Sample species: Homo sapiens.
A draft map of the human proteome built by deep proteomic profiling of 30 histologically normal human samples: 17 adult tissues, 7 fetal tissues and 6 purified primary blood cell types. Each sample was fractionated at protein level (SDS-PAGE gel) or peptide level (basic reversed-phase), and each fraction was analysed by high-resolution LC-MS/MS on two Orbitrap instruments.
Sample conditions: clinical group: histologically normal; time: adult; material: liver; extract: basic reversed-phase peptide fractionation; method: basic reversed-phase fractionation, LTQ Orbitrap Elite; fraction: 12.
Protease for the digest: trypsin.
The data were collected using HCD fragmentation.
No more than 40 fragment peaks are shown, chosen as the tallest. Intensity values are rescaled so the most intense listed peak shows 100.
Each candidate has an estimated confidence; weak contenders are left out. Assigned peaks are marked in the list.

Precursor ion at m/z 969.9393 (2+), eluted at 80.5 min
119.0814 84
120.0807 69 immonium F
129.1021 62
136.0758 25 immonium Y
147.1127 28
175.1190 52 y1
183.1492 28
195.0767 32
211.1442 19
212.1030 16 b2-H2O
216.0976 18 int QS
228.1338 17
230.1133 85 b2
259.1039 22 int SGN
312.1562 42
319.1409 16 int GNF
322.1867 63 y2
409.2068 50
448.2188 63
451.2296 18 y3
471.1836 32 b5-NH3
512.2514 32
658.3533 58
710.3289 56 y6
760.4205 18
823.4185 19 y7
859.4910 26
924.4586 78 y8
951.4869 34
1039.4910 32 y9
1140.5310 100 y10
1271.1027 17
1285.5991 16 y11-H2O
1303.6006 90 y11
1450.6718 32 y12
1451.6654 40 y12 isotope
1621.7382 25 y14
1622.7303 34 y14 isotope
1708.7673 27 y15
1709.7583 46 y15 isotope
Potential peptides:
1. TQSGNFYTDTLGMAEFR selected as M+1 (90%)
Mods: none; Molecular formula: C84H124N22O29S; Bonds covered: 12 of 16; Protein's organism: Homo sapiens; Precursor neutral mass: 1937.864 Da (M+1 peak); Residues whose order the peaks leave open: T1-Q2, G4-N5, G12-A14